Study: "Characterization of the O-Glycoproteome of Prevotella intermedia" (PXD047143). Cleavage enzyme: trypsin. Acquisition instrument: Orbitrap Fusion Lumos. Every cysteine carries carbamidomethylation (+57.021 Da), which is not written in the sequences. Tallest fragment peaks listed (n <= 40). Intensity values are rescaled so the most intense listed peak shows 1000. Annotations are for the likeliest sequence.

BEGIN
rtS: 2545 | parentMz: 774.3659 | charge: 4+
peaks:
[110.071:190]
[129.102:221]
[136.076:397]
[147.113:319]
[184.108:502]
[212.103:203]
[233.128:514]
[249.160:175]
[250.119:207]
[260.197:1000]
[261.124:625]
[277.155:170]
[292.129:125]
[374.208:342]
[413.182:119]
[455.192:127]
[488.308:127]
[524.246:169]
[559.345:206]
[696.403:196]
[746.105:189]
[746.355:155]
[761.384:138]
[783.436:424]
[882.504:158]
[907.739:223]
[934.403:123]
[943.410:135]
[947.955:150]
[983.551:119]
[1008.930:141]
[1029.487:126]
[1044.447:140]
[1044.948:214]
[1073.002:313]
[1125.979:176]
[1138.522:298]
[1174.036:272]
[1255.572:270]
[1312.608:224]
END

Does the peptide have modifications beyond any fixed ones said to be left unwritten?
No.

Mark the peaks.
y(2) 260.197; PY internal 261.124; PY-CO internal 233.128; a(2) 184.108; y(7) 783.436; imm. Y 136.076; PYL internal 374.208; y(1) 147.113; y(19) 2+ 1073.002; y(20) 2+ 1138.522; y(21) 2+ 1174.036; y(22) 2+ 1255.572; y(1)-H2O 129.102; y(5) 559.345; b(2) 212.103; y(6) 696.403; imm. H 110.071; YL-CO internal 249.160; YL internal 277.155; y(8) 882.504; y(17) 2+ 947.955; y(14) 2+ 761.384; b(4)-NH3 455.192; y(4) 488.308; y(18) 2+ 1029.487; b(3)-NH3 292.129; y(9) 983.551

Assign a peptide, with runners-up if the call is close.
NPPYLYAMSYNQMHNSEATVSHALDIK (99%)

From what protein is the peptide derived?
Lipoprotein (CLI71_01765, A0A2A6EI64), residues 95 to 121; the same sequence is also encoded elsewhere (other genes: 11).

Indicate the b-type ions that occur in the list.
b2.